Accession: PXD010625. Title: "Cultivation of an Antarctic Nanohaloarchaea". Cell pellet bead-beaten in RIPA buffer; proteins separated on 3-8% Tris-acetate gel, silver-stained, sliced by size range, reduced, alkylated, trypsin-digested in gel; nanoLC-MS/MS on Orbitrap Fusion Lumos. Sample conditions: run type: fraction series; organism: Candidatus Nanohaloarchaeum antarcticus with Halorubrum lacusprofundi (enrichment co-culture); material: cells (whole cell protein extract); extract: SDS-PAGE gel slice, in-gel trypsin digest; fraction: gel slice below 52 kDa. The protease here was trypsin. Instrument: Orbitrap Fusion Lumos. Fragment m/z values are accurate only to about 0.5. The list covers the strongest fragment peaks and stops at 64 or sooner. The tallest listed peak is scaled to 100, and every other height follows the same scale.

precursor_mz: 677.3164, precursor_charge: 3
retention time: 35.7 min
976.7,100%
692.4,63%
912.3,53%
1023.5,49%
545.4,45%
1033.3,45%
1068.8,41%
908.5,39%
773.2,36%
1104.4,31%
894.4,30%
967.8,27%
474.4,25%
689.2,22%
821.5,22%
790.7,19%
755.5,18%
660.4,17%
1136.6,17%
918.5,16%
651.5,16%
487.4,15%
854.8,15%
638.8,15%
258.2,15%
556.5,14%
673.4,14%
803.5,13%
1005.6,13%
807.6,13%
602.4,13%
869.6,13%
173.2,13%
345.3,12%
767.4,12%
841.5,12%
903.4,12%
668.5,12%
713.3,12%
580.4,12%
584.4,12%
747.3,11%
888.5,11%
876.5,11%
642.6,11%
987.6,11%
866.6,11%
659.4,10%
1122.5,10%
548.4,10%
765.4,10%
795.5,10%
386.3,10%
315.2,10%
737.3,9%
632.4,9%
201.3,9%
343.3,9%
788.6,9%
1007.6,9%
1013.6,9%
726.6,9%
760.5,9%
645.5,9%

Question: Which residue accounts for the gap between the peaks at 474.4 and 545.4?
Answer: Delta = 71.0; match: alanine (A) (residue mass 71.0).

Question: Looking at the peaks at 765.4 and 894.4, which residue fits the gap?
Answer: The match is glutamate (E): gap 129.0, residue mass 129.0.

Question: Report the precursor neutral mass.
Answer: With 1.00728 as the proton mass, (m/z − 1.00728) × 3 = 2028.927 Da.

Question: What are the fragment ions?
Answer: 345.3 [y3 +VAR]; 173.2 [y3++]; 474.4 [y4 +E]; 545.4 [y5 +A]; 692.4 [y6 +F]; 821.5 [y7 +E]; 908.5 [y8 +S]; 1023.5 [y9 +D]; 1136.6 [y10 +I]; 315.2 [b4]; 602.4 [b7 +VTS]; 765.4 [b8 +Y]; 894.4 [b9 +E]; 1007.6 [b10 +I]; 1122.5 [b11 +D]; 803.5 [y7-H2O]; 876.5 [b9-H2O]; 386.3 [a5]

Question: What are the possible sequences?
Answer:
- AGADVTSYEIDSEFAEVAR (confident, 99%)